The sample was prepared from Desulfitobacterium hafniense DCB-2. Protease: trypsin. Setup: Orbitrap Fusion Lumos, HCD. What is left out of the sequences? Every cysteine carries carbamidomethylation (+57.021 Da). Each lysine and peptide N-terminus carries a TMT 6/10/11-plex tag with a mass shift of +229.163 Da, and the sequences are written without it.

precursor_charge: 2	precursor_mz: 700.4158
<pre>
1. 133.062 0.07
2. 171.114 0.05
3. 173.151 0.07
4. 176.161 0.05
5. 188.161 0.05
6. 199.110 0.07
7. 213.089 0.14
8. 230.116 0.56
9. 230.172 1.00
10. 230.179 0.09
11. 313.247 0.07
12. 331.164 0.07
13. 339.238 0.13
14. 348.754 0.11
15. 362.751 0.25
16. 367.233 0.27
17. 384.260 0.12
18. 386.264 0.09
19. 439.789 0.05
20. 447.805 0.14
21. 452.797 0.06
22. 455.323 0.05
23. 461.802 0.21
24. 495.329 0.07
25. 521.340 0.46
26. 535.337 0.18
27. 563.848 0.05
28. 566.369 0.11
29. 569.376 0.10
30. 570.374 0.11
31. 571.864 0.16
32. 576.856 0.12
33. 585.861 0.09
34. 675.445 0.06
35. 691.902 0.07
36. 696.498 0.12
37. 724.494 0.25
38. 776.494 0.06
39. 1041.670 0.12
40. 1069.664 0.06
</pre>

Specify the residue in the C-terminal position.
Asparagine, symbol N.

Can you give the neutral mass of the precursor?
The m/z less the proton mass (1.00728), all multiplied by 2, is 1398.817 Da.

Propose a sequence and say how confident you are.
HKPTFTPN (0.99)

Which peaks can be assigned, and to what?
- intact tag, 230.172
- y2, 230.116
- b1, 367.233
- b2, 724.494
- b4++, 461.802
- b5++, 535.337
- y2-NH3, 213.089
- a1, 339.238
- a5, 1041.670
- a2, 696.498
- b6-H2O++, 576.856
- b6++, 585.861
- y3, 331.164
- prec-NH3++, 691.902
- y1, 133.062
- b5, 1069.664
- b4-H2O++, 452.797

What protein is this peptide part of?
Large ribosomal subunit protein uL13 (rplM, B8FW04), residues 40 to 47.

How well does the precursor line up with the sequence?
theoretical_mz=700.4085; error=+10.4 ppm.

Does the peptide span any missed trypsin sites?
No.